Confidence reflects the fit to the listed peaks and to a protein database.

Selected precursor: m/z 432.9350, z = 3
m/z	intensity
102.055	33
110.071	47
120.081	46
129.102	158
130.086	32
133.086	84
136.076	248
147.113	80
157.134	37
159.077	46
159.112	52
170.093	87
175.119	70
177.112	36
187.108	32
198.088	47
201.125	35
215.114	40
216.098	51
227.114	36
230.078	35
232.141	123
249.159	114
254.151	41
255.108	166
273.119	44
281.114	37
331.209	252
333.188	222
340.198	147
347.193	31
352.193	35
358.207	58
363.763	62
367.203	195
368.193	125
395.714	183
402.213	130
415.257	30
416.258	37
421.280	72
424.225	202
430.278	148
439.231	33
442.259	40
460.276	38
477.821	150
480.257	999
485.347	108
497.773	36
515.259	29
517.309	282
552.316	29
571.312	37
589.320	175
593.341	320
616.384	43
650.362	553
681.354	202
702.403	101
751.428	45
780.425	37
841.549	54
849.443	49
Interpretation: NDIIDLKPIKK, probability 90%
Elemental formula: C59H105N15O17
Calculated mass: 1295.7813 Da
Mass error: +1.5 ppm
Intensity explained: 11%
Bonds covered: 6 of 10
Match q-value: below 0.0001
Species: Cellulophaga lytica
Observed mass: 1295.783 Da
Order not shown by the fragments: N1-D2, L6-K7, P8-K10
Matched peaks:
mz,ion
129.10,y1-H2O
477.82,y8++
485.35,y4
147.11,y1
421.28,y7++
363.76,y6++
841.55,y7
230.08,b2
130.09,y1-NH3
Probably co-isolated: LTHSLEVSVVGR/3 at m/z 432.92, with y1 175.12, y2 232.14, y3 331.21, y4 430.28, b4 439.23, y5 517.31, b5 552.32, b6 681.35, b7 780.43

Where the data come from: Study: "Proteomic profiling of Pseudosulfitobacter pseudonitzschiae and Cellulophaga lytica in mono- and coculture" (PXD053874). Species in the dataset: Cellulophaga lytica and Pseudosulfitobacter pseudonitzschiae. Experimental condition: material: cells from agar colonies; medium: RMAR agar (1.2% agar). Cleaved with trypsin. Mass spectrometer Orbitrap Exploris 480, fragmentation HCD.